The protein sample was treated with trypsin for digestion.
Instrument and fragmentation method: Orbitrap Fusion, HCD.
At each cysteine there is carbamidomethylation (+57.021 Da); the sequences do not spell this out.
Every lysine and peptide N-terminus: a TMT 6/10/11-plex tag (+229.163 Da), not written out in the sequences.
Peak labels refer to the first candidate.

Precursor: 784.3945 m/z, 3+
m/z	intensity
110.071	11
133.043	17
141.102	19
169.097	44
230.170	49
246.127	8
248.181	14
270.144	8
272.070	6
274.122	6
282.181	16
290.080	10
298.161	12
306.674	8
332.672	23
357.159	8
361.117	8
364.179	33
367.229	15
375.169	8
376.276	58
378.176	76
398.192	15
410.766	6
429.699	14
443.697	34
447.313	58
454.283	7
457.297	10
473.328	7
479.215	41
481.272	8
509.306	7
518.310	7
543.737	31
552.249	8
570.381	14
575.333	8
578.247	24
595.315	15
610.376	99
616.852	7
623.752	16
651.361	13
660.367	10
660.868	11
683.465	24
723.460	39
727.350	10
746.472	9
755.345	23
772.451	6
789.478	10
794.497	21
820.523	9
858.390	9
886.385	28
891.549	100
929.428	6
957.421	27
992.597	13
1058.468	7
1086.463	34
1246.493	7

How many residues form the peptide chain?
Number of residues: 16.

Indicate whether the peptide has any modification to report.
No, there is none to report.

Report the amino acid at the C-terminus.
K, lysine.

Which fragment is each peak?
mz,ion
891.55,y(6)
610.38,y(3)
378.18,b(4)++
447.31,y(2)
376.28,y(1)
230.17,tag ion
169.10,internal PA
479.22,b(6)++
723.46,y(4)
443.70,b(5)++
1086.46,b(7)
543.74,b(7)++
886.39,b(5)
957.42,b(6)
755.35,b(4)
794.50,y(5)
141.10,internal PA-CO
133.04,Imm-C(cam)
623.75,b(8)++
282.18,internal PAI
595.32,b(3)
367.23,b(1)
992.60,y(7)
298.16,b(3)++
110.07,Imm-H
727.35,a(4)
290.08,internal EC
858.39,a(5)
246.13,internal CL-CO
361.12,internal AEC
357.16,internal CLT-H2O
481.27,b(2)
270.14,internal TPA
375.17,internal CLT
1058.47,a(7)
1246.49,b(8)
929.43,a(6)
272.07,internal EC-H2O
274.12,internal CL

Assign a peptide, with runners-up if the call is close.
HNNCMAECLTPAIYAK
Assignment confidence: 99%

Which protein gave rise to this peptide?
Creatine kinase S-type, mitochondrial (CKMT2, A0A8D0TDG9), residues 136 to 151 (not unique: other genes encoding it, 1).